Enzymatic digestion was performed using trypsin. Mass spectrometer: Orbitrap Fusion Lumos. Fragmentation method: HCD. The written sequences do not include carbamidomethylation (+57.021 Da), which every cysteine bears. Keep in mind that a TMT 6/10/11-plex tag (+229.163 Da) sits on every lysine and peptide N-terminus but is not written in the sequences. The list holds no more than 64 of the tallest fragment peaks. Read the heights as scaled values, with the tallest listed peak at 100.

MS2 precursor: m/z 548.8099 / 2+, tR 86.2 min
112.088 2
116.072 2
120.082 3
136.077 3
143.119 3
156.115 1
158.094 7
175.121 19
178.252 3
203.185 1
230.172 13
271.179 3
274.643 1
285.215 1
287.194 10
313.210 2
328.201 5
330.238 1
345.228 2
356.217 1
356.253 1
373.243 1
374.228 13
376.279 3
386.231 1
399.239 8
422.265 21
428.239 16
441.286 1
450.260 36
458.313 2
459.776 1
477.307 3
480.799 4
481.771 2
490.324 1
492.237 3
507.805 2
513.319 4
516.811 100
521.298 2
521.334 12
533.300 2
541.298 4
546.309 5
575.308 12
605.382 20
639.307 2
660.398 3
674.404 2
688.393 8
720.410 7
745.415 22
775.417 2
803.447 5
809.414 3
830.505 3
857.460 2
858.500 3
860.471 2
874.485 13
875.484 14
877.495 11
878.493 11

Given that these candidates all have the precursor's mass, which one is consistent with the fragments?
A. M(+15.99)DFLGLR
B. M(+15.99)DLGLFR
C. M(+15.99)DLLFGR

Answer: A, M(+15.99)DFLGLR. A count of matched b and y ions gives 8 for A, 5 for B and 4 for C.

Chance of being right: 99%
Peak labels:
112.088 immonium R-NH3
120.082 immonium F
158.094 y1-NH3
175.121 y1
230.172 whole tag
271.179 y2-NH3
328.201 y3-NH3
345.228 y3
428.239 b2-CH4SO
441.286 y4-NH3
458.313 y4
492.237 b2
516.811 parent-CH4SO 2+
575.308 b3-CH4SO
605.382 y5
639.307 b3
688.393 b4-CH4SO
720.410 y6
745.415 b5-CH4SO
809.414 b5
858.500 b6-CH4SO